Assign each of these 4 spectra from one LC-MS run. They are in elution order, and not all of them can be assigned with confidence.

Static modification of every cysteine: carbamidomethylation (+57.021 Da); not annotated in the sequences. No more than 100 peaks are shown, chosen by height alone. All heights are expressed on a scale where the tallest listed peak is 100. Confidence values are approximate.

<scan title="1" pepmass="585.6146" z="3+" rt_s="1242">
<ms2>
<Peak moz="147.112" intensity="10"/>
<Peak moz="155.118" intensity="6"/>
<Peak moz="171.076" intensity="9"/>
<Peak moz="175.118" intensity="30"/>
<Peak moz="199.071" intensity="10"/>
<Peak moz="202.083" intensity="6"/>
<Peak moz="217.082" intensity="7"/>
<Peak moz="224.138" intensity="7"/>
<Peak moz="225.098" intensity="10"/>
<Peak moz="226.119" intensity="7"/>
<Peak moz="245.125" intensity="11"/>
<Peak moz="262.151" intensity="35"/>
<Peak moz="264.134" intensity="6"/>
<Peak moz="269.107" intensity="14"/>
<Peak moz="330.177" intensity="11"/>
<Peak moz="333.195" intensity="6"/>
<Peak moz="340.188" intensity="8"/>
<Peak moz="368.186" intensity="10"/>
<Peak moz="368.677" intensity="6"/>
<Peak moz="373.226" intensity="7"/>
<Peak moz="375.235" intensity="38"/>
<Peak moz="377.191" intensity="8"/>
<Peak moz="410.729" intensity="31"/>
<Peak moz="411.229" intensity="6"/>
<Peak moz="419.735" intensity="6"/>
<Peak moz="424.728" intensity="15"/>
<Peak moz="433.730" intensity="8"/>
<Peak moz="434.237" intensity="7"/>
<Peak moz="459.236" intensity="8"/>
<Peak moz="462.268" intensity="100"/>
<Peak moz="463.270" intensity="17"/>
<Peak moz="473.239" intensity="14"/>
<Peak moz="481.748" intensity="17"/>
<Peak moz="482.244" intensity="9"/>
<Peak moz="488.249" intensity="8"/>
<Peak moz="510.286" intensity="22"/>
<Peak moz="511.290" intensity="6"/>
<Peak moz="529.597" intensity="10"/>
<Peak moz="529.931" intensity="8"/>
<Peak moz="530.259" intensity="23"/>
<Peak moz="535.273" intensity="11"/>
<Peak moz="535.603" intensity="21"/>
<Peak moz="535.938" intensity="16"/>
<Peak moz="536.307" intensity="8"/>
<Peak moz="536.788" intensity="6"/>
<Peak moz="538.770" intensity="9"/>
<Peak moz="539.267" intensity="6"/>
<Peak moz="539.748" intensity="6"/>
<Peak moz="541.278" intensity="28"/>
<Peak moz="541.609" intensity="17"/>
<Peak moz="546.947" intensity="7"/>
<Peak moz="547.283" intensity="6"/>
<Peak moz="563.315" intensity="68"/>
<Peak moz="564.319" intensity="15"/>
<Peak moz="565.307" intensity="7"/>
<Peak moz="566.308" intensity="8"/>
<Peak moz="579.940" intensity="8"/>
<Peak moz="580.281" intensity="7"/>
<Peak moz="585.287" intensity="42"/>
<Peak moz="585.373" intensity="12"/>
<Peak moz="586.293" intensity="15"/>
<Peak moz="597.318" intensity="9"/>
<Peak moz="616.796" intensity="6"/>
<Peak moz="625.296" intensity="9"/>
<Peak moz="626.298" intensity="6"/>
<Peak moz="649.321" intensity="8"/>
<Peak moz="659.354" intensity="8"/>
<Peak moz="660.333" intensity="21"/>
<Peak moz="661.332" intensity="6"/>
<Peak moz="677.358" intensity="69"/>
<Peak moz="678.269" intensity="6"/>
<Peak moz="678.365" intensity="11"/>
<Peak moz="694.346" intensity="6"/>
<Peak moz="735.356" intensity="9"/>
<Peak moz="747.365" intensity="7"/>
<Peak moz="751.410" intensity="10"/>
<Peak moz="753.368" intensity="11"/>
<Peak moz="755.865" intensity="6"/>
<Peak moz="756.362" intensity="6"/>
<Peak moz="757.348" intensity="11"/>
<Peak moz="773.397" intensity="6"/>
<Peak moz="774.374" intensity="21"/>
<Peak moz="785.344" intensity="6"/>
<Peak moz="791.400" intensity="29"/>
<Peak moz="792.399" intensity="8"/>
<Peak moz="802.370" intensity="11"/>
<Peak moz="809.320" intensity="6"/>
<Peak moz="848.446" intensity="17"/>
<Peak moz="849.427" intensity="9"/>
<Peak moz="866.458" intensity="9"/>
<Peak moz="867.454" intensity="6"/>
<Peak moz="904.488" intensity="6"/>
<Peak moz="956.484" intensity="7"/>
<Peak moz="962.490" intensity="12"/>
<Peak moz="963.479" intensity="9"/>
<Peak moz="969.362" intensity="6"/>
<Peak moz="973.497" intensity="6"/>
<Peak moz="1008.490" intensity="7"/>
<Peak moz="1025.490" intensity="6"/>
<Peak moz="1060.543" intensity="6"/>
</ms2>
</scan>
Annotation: 462.268 y4+, 677.358 y6+, 563.315 y5+, 375.235 y3+, 262.151 y2+, 175.118 y1+, 791.400 y7+, 510.286 b4+, 774.374 y7-NH3+, 660.333 y6-NH3+, 463.270 y4+ isotope, 564.319 y5+ isotope, 269.107 MH internal, 753.368 b7-H3PO4+, 678.365 y6+ isotope, 330.177 y6-H2O++, 245.125 y2-NH3+, 225.098 HS internal, 597.318 b5+, 866.458 b8-H3PO4+, 579.940 parent-NH3+++, 433.730 b8-H3PO4++, 792.399 y7+ isotope, 377.191 b7-H3PO4++, 373.226 b3+, 1060.543 y10-H3PO4+, 904.488 y8+, 973.497 y9-H3PO4+, 867.454 b8-H3PO4+ isotope, 511.290 b4+ isotope, 661.332 y6-NH3+ isotope, 773.397 y7-H2O+
Possible identities: {"KLMHSSS(ph)LNNTSISR": 0.75, "KLMHSS(ph)SLNNTSISR": 0.25}
Observed mass: 1753.822 Da

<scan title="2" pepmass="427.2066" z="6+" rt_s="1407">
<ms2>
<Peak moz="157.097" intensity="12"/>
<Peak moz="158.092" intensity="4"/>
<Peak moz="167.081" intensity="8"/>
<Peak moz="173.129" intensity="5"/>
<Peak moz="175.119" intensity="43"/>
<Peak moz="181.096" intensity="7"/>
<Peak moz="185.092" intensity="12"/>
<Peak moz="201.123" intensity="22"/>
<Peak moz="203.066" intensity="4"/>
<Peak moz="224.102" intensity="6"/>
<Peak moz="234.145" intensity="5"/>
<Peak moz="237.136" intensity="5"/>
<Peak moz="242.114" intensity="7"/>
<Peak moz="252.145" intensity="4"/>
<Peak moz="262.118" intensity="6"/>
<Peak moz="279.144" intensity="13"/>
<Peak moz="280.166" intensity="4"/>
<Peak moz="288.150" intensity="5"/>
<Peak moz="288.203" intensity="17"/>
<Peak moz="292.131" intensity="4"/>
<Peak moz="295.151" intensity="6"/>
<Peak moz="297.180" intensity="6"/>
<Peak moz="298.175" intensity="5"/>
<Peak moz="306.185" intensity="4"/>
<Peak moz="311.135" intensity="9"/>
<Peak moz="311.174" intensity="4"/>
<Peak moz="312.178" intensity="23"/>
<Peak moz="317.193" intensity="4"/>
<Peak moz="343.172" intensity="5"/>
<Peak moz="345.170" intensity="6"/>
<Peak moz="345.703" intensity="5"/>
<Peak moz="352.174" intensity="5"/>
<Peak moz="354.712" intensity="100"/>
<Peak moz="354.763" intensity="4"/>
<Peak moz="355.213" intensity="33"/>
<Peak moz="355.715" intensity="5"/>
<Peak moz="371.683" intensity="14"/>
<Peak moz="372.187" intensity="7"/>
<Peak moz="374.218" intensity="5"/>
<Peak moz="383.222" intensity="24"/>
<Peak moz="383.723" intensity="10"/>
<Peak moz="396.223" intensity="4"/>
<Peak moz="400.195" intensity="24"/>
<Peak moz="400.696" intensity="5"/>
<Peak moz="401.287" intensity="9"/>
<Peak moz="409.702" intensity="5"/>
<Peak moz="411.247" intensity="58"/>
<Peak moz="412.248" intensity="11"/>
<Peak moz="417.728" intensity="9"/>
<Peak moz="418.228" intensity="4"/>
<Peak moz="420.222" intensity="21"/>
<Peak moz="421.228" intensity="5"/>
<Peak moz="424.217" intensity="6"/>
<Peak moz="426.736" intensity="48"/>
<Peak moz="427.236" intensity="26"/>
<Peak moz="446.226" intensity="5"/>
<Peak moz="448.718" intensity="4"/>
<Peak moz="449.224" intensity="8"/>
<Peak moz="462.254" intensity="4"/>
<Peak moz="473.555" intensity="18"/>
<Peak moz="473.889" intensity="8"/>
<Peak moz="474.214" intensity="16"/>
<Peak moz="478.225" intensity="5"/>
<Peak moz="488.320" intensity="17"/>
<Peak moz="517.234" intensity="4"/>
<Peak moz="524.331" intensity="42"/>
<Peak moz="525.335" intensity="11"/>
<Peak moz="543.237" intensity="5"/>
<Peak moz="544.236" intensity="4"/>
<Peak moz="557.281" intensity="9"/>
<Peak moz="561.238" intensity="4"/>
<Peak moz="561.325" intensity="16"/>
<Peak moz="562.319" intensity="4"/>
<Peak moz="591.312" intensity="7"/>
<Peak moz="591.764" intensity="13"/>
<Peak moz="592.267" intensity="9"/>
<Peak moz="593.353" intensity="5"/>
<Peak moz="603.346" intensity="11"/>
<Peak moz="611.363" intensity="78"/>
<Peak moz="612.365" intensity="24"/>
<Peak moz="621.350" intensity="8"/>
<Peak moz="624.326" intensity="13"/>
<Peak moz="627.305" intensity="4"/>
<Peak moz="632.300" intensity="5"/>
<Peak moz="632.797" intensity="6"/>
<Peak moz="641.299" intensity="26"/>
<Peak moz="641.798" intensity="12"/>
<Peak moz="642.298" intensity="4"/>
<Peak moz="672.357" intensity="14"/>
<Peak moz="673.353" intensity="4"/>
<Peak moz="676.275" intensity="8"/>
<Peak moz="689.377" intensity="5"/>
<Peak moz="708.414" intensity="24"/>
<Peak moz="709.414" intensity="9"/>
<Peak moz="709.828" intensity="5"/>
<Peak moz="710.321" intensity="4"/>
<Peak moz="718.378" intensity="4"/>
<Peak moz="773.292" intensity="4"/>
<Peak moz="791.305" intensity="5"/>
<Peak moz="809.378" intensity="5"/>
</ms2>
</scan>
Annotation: 175.119 y1+, 641.299 b11++, 400.195 y9++, 420.222 y4+, 473.555 b12+++, 371.683 y8++, 279.144 y5++, 591.764 b10++, 641.798 b11++ isotope, 592.267 b10++ isotope, 557.281 y5+, 473.889 b12+++ isotope, 372.187 y8++ isotope, 632.797 b11-H2O++ isotope, 400.696 y9++ isotope, 343.172 y7++, 421.228 y4+ isotope, 709.828 b12++, 632.300 b11-H2O++, 374.218 a3+, 158.092 y1-NH3+, 517.234 b13+++, 642.298 b11++ 2nd isotope, 448.718 y10++
Possible identities: {"CKLENHTSPDVHMLPGGGAHGSTR": 0.90}
Mass error: +1.8 ppm
Matched intensity: 22%
Bonds covered: 11 of 23
Observed mass: 2557.196 Da

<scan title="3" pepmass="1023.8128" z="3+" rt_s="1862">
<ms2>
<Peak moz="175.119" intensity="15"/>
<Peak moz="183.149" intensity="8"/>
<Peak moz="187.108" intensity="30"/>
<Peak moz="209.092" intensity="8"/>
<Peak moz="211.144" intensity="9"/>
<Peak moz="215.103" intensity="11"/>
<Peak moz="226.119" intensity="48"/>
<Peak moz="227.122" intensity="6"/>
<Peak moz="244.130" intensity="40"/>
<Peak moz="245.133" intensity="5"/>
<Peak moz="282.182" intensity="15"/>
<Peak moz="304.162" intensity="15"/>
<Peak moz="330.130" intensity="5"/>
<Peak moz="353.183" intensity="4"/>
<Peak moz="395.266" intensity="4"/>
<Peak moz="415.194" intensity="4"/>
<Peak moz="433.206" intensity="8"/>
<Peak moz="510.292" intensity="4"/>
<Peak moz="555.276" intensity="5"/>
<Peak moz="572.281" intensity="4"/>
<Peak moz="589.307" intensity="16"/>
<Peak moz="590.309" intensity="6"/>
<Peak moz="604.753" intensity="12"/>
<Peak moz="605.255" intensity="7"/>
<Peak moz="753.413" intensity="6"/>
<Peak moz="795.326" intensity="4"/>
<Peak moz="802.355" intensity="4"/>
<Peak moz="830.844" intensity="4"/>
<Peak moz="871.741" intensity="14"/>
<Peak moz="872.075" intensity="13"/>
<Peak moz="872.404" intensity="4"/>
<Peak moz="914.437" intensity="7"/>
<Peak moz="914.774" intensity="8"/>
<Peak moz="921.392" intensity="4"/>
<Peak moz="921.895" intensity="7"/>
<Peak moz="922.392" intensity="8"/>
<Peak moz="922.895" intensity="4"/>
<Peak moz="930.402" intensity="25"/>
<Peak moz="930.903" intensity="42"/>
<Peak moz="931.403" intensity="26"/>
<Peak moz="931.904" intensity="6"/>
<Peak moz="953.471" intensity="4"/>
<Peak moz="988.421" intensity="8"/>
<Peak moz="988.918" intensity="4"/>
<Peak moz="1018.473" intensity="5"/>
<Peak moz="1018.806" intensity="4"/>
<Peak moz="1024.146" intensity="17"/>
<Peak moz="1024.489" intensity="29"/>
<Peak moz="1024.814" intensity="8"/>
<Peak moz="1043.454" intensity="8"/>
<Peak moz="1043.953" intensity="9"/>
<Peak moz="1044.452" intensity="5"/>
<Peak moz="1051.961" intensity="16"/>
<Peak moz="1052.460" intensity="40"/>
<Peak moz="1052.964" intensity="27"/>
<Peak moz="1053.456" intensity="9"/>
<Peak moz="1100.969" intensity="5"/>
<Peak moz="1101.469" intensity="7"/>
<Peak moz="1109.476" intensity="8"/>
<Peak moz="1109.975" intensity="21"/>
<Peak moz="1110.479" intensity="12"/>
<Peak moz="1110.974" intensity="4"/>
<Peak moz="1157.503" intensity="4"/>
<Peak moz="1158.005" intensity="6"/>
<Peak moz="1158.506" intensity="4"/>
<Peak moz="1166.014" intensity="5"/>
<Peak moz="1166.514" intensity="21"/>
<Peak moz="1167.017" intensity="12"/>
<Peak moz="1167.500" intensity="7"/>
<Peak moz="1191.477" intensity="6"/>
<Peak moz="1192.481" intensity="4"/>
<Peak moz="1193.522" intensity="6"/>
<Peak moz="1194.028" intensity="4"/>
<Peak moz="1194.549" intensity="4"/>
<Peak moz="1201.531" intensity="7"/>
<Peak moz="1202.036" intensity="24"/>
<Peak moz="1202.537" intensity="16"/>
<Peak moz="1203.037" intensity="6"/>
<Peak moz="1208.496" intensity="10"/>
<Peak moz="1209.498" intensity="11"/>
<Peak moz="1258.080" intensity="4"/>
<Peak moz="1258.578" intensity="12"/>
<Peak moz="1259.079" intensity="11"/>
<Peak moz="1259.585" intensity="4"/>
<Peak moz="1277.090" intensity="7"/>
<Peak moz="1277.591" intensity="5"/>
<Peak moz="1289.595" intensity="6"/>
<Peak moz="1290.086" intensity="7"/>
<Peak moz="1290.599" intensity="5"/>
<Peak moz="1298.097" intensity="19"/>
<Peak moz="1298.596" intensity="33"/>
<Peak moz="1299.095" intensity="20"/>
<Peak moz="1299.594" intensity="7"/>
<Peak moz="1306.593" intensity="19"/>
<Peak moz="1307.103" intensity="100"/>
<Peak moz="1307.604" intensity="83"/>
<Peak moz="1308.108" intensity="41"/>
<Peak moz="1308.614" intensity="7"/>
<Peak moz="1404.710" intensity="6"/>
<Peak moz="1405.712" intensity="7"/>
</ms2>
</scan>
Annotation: 930.903 y15++ isotope, 1298.596 y22-NH3++ isotope, 187.108 a2+, 931.403 y15++ 2nd isotope, 930.402 y15++, 1299.095 y22-NH3++ 2nd isotope, 1306.593 y22++, 1298.097 y22-NH3++, 589.307 y4+, 1051.961 y17++, 282.182 PLA internal, 175.119 y1+, 304.162 y2+, 604.753 y9++, 215.103 b2+, 1209.498 y9+ isotope, 1208.496 y9+, 1043.953 y17-NH3++ isotope, 1043.454 y17-NH3++, 433.206 y3+, 1109.476 y18++, 922.392 y15-NH3++ isotope, 605.255 y9++ isotope, 921.895 y15-NH3++, 1101.469 y18-NH3++ isotope, 1299.594 y22-NH3++ 3rd isotope, 1201.531 y20++, 590.309 y4+ isotope, 931.904 y15++ 3rd isotope, 1191.477 y9-NH3+, 1158.005 y19-NH3++ isotope, 555.276 b5+, 1166.014 y19++, 330.130 b3+, 1044.452 y17-NH3++ 2nd isotope, 1100.969 y18-NH3++, 395.266 PLAI internal, 572.281 y4-NH3+, 510.292 PLAID internal, 415.194 y3-H2O+, 1192.481 y9-NH3+ isotope, 1157.503 y19-NH3++, 921.392 y15-H2O++, 1258.080 y21++, 922.895 y15-NH3++ 2nd isotope, 1158.506 y19-NH3++ 2nd isotope
Possible identities: {"DVDKPLAIDKDSLAHQDTCENDREER": 0.99}
Mass error: +2.0 ppm
Matched intensity: 39%
Bonds covered: 14 of 25
Observed mass: 3068.417 Da

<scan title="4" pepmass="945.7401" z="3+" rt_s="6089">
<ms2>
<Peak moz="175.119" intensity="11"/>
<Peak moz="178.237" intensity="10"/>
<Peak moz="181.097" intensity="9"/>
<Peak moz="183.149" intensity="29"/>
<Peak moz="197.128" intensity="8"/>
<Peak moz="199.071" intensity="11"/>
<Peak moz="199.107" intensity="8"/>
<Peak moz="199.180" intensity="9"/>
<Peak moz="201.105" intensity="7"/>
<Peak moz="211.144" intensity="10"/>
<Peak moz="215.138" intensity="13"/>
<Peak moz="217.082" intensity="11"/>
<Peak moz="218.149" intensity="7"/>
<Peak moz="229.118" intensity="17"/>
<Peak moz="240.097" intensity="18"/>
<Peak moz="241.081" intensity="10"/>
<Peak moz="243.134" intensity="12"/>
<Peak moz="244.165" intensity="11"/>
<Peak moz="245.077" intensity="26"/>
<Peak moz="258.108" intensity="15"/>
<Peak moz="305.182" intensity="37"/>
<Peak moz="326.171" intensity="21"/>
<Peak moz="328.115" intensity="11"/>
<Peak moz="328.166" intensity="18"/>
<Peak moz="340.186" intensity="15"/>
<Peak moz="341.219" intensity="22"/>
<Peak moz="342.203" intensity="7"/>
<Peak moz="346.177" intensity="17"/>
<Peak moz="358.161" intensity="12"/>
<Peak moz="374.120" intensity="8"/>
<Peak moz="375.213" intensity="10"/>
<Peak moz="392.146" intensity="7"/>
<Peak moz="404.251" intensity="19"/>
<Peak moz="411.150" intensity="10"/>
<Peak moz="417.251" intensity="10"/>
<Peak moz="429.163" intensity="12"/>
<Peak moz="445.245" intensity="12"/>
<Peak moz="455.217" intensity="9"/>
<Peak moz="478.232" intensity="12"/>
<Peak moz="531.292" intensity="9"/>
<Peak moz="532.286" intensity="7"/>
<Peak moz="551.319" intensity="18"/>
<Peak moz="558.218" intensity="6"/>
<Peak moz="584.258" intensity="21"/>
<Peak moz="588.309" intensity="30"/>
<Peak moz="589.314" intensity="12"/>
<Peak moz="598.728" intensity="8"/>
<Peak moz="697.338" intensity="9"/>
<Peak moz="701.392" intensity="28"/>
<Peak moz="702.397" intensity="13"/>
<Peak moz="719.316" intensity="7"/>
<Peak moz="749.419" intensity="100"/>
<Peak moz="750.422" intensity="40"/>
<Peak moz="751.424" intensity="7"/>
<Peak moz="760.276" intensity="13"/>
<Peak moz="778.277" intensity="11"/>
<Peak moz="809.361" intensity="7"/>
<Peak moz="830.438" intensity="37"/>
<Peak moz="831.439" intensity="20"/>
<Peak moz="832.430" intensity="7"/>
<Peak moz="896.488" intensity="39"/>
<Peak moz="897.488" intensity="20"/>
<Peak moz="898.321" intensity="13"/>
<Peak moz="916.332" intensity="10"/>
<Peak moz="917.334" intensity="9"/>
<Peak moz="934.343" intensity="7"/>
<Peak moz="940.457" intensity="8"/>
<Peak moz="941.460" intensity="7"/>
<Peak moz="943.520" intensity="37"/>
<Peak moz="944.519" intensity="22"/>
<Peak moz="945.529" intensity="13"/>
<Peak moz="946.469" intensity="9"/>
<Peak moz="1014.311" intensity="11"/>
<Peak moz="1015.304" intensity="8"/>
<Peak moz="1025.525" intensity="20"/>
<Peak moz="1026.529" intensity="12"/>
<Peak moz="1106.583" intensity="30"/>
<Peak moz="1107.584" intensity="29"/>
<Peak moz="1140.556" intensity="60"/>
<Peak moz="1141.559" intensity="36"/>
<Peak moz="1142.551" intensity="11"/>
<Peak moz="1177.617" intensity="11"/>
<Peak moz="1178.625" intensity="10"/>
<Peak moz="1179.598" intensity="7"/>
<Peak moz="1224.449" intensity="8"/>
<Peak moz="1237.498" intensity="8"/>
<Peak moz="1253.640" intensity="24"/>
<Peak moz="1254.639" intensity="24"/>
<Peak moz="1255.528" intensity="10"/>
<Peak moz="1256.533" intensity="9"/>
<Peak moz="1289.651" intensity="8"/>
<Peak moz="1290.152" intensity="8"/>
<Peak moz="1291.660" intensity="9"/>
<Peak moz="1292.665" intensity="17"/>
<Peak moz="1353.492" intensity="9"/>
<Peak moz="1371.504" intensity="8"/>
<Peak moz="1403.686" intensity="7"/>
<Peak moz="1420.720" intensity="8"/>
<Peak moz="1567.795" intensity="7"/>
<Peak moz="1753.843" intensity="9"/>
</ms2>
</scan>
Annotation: 749.419 y7+, 1140.556 y10+, 750.422 y7+ isotope, 896.488 y8+, 305.182 y3+, 1141.559 y10+ isotope, 1254.639 y11+ isotope, 1253.640 y11+, 1025.525 y9+, 897.488 y8+ isotope, 404.251 y4+, 551.319 y5+, 328.166 FPT-H2O internal, 346.177 FPT internal, 340.186 PIE internal, 1026.529 y9+ isotope, 445.245 PTFV internal, 429.163 b4-H2O+, 358.161 IDE internal, 217.082 b2+, 328.115 b3-H2O+, 199.071 b2-H2O+, 375.213 y7++, 1371.504 b12-H3PO4+, 342.203 IID internal, 751.424 y7+ 2nd isotope, 218.149 y2+, 392.146 DEF internal
Possible identities: {"ESETFS(ph)DSS(ph)PIEIIDEFPTFVSAK": 0.35, "ESETFSDS(ph)S(ph)PIEIIDEFPTFVSAK": 0.25, "ESET(ph)FSDSS(ph)PIEIIDEFPTFVSAK": 0.20, "ESETFS(ph)DS(ph)SPIEIIDEFPTFVSAK": 0.05, "none of these": 0.15}
Observed mass: 2834.198 Da

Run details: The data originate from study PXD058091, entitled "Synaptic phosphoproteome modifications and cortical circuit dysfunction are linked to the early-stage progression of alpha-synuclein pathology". The sample material stems from Mus musculus. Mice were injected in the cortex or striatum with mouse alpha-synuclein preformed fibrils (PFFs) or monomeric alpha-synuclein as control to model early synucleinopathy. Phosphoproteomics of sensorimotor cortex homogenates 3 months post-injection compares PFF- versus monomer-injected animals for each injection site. Conditions of this sample: strain: C57; material: sensorimotor cortex homogenate; treatment: alpha-synuclein preformed fibrils; time: 3 months post-injection; extract: phosphopeptide enrichment (PolyMAC). Proteins were proteolysed with trypsin. For these measurements the instrument was Orbitrap Fusion Lumos and fragmentation was done by HCD.